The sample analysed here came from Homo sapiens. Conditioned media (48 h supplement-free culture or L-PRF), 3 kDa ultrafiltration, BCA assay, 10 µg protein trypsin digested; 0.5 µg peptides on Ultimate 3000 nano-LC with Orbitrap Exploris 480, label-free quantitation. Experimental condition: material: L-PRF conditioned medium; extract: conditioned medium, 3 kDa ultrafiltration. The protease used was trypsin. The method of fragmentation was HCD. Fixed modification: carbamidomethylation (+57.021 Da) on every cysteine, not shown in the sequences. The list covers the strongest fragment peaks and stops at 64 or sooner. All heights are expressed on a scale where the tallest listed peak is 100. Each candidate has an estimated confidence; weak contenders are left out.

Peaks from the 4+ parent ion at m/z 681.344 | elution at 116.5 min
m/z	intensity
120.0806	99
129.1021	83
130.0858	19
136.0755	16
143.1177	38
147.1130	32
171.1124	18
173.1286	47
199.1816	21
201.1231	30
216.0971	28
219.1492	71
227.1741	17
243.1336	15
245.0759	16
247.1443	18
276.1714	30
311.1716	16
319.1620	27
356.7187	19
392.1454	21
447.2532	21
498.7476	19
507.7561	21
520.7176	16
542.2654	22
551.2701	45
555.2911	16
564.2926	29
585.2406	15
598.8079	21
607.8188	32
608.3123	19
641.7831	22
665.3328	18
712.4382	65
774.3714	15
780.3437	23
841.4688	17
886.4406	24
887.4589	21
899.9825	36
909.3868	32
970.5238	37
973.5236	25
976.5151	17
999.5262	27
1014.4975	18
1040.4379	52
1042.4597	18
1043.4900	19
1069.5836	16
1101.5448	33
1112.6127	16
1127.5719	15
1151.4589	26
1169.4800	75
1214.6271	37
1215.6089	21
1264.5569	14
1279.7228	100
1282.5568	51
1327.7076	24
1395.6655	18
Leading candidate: ISQLTRMGPTELLIEMEDW(+31.99)KGDK
Confidence in the match: 90%
Not ruled out: none
Monoisotopic mass: 2721.3354 Da; Cleavages seen: 12 of 22; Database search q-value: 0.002; Species: Homo sapiens
Ions assigned: 147.11: y1, 319.16: y3, 447.25: y4, 665.33: y5, 780.34: y6, 909.39: y7, 1040.44: y8, 520.72: y8^2, 1169.48: y9, 585.24: y9^2, 1282.56: y10, 641.78: y10^2, 1395.67: y11, 201.12: b2, 1214.63: b11, 607.82: b11^2, 1327.71: b12, 129.10: y1-H2O, 130.09: y1-NH3, 1151.46: y9-H2O, 1264.56: y10-H2O, 311.17: b3-H2O, 598.81: b11-H2O^2, 173.13: a2